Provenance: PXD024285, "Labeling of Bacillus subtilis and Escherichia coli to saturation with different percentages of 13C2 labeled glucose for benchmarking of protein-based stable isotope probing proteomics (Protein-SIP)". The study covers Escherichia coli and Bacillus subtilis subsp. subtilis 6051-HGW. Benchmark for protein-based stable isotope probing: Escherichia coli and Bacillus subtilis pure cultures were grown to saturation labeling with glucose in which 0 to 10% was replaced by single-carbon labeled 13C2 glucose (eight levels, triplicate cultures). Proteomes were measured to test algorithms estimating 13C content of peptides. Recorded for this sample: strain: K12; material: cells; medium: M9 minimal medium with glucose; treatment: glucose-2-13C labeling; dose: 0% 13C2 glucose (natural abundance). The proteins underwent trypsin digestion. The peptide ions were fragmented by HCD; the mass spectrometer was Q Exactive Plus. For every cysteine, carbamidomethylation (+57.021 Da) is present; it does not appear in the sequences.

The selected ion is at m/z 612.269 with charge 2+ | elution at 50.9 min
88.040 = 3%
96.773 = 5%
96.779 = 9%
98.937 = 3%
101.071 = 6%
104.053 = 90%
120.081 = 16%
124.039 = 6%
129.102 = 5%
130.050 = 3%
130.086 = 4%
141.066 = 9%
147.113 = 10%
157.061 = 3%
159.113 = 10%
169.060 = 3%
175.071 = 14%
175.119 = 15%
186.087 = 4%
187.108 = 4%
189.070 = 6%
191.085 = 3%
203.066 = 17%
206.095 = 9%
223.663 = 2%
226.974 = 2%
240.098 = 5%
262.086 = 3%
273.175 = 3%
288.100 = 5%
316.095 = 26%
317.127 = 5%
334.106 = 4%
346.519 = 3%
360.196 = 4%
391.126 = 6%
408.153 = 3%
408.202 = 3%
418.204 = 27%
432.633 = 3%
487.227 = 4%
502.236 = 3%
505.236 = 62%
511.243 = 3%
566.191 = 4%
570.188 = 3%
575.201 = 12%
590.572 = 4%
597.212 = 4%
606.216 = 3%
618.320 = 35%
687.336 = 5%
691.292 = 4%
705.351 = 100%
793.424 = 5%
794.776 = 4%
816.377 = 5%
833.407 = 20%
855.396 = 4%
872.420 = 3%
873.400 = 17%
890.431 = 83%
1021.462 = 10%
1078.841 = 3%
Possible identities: {"DSMGQSLSGGER": "almost certain, 99%"}
PTMs: none
Calculated monoisotopic mass: 1222.5248 Da
Explained intensity: 76%
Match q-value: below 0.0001
Organism: Escherichia coli
Observed mass: 1222.523 Da
Order taken from the database: D1-S2, G9-E11
Peak assignments:
88.040 = 3% a1
96.773 = 5% n/a
96.779 = 9% n/a
98.937 = 3% n/a
101.071 = 6% Q immonium
104.053 = 90% M immonium
120.081 = 16% n/a
124.039 = 6% n/a
129.102 = 5% n/a
130.050 = 3% n/a
130.086 = 4% n/a
141.066 = 9% n/a
147.113 = 10% n/a
157.061 = 3% n/a
159.113 = 10% n/a
169.060 = 3% n/a
175.071 = 14% a2
175.119 = 15% y1
186.087 = 4% internal GQ
187.108 = 4% n/a
189.070 = 6% internal MG
191.085 = 3% n/a
203.066 = 17% b2
206.095 = 9% n/a
223.663 = 2% n/a
226.974 = 2% n/a
240.098 = 5% n/a
262.086 = 3% n/a
273.175 = 3% n/a
288.100 = 5% n/a
316.095 = 26% b3-H2O
317.127 = 5% internal MGQ
334.106 = 4% b3
346.519 = 3% n/a
360.196 = 4% n/a
391.126 = 6% b4
408.153 = 3% n/a
408.202 = 3% y8-H2O^2
418.204 = 27% y4
432.633 = 3% n/a
487.227 = 4% y5-H2O
502.236 = 3% y10-H2O^2
505.236 = 62% y5
511.243 = 3% y10^2
566.191 = 4% n/a
570.188 = 3% n/a
575.201 = 12% n/a
590.572 = 4% n/a
597.212 = 4% n/a
606.216 = 3% b6
618.320 = 35% y6
687.336 = 5% y7-H2O
691.292 = 4% n/a
705.351 = 100% y7
793.424 = 5% n/a
794.776 = 4% n/a
816.377 = 5% y8-NH3
833.407 = 20% y8
855.396 = 4% n/a
872.420 = 3% y9-H2O
873.400 = 17% y9-NH3
890.431 = 83% y9
1021.462 = 10% y10
1078.841 = 3% n/a